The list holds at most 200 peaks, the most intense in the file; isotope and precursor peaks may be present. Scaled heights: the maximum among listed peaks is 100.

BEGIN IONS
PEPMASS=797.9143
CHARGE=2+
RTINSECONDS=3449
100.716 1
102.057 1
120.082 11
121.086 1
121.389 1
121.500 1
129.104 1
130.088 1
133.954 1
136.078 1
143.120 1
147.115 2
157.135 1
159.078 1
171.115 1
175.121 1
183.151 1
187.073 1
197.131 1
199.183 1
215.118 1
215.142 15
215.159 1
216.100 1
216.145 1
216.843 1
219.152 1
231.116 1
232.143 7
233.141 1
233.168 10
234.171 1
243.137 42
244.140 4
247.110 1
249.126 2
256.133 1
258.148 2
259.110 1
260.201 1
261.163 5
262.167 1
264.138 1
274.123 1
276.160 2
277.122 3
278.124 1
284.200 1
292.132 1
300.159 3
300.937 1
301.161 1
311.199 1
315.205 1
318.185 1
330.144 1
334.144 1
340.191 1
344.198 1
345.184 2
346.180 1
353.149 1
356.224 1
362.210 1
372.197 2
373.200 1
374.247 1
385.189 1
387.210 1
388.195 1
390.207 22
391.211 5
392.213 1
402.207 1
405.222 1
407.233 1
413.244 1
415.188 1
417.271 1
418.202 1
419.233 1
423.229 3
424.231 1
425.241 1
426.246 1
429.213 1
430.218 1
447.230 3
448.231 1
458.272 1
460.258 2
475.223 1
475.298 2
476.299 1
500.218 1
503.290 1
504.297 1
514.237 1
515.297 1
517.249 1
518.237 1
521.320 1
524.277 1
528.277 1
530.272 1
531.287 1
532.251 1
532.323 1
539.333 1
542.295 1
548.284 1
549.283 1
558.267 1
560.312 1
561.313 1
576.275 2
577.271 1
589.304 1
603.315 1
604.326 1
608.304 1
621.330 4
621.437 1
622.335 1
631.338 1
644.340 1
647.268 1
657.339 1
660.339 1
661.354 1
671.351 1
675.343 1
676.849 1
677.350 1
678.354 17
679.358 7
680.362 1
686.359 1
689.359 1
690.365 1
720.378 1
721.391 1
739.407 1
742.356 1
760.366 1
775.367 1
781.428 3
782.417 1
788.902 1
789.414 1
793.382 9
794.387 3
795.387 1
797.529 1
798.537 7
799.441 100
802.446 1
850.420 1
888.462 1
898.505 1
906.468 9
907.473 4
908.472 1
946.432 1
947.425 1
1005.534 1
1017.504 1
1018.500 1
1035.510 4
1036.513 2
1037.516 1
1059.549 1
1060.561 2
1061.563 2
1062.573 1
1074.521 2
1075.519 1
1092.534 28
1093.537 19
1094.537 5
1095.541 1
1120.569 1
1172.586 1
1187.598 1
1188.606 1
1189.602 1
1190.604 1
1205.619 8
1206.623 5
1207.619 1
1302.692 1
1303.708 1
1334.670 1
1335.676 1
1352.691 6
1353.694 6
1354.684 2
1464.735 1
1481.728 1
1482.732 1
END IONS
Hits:
  IEFLGELDGPTFEK | near certain, 99%
Modified residues: none; Formula: C74H111N15O24; Calculated mass: 1593.7926 Da; Precursor mass error: +13.4 ppm; Intensity explained: 64%; Bond coverage: 13 of 13; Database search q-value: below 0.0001; From protein: Galactokinase (galK, A0ABM9V9T6); Residues: 246-259; Protein's organism: Leuconostoc gasicomitatum; Neutral mass: 1593.814 Da; Residues whose order the peaks leave open: none
Peak assignments: 102.057 = imm. E, 120.082 = imm. F, 121.086 = imm. F iso1, 129.104 = y1-H2O, 130.088 = y1-NH3, 143.120 = int LG-CO, 147.115 = y1, 159.078 = int GE-CO, 171.115 = int LG, 187.073 = int GE, 215.142 = a2, 216.145 = a2 iso1, 231.116 = int TF-H2O, 233.168 = int FL-CO, 234.171 = int FL-CO iso1, 243.137 = b2, 244.140 = b2 iso1, 249.126 = int TF, 256.133 = int GPT, 258.148 = y2-H2O, 259.110 = int EF-H2O, 261.163 = int FL, 262.167 = int FL iso1, 276.160 = y2, 277.122 = int EF, 278.124 = int EF iso1, 300.159 = int LGE, 301.161 = int LGE iso1, 318.185 = int FLG, 346.180 = int PTF, 362.210 = a3, 372.197 = b3-H2O, 373.200 = b3-H2O iso1, 390.207 = b3, 391.211 = b3 iso1, 392.213 = b3 iso2, 405.222 = y3-H2O, 413.244 = int LGEL, 415.188 = int GELD, 423.229 = y3, 424.231 = y3 iso1, 447.230 = int EFLG, 448.231 = int EFLG iso1, 475.223 = int PTFE, 475.298 = a4, 476.299 = a4 iso1, 503.290 = b4, 504.297 = b4 iso1, 524.277 = y4, 532.323 = a5, 560.312 = b5, 561.313 = b5 iso1, 603.315 = y11^2, 621.330 = y5, 622.335 = y5 iso1, 660.339 = y6-H2O, 671.351 = b6-H2O, 676.849 = y12^2, 677.350 = y12^2 iso1, 678.354 = y6, 679.358 = y6 iso1, 680.362 = y6 iso2, 689.359 = b6, 690.365 = b6 iso1, 775.367 = y7-H2O, 788.902 = precursor-H2O^2, 793.382 = y7, 794.387 = y7 iso1, 795.387 = y7 iso2, 802.446 = b7, 888.462 = y8-H2O, 906.468 = y8, 907.473 = y8 iso1, 908.472 = y8 iso2, 1017.504 = y9-H2O, 1018.500 = y9-H2O iso1, 1035.510 = y9, 1036.513 = y9 iso1, 1037.516 = y9 iso2, 1074.521 = y10-H2O, 1075.519 = y10-H2O iso1, 1092.534 = y10, 1093.537 = y10 iso1, 1094.537 = y10 iso2, 1095.541 = y10 iso3, 1187.598 = y11-H2O, 1188.606 = y11-H2O iso1, 1189.602 = y11-H2O iso2, 1205.619 = y11, 1206.623 = y11 iso1, 1207.619 = y11 iso2, 1334.670 = y12-H2O, 1335.676 = y12-H2O iso1, 1352.691 = y12, 1353.694 = y12 iso1, 1481.728 = y13, 1482.732 = y13 iso1

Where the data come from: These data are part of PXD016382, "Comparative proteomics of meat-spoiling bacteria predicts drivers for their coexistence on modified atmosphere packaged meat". Conditions of this sample: material: bacterial cells; medium: meat simulation medium; time: exponential growth phase. The digesting enzyme was trypsin. Precursors were fragmented using HCD; instrument: Q Exactive HF-X.